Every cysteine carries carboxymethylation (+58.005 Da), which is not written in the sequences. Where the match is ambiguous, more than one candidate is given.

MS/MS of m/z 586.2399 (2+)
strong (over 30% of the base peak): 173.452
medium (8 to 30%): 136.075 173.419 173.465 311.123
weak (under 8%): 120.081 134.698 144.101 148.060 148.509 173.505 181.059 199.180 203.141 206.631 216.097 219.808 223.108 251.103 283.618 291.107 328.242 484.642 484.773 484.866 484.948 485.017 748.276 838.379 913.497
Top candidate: SCAQNWIYE, very likely, 90%
Elemental formula: C51H70N12O18S; Species: Mus musculus; Measured neutral mass: 1170.465 Da; Order taken from the database: S1-W6
Peak identities:
| m/z | ion |
|---|---|
| 148.06 | y1 |
| 311.12 | y2 |
| 748.28 | b6 |
| 136.08 | imm. Y |

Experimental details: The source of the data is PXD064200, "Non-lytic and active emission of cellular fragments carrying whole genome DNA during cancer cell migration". Biological source: Mus musculus. EV proteins from 200 ml conditioned medium; 20 µg in-gel stacking, DTT reduction, alkylation, trypsin; C18 nanoLC 3 h gradient; Orbitrap Fusion DDA, MS1 120k, HCD 15k, top speed. Protease used: trypsin. MS instrument: Orbitrap Fusion.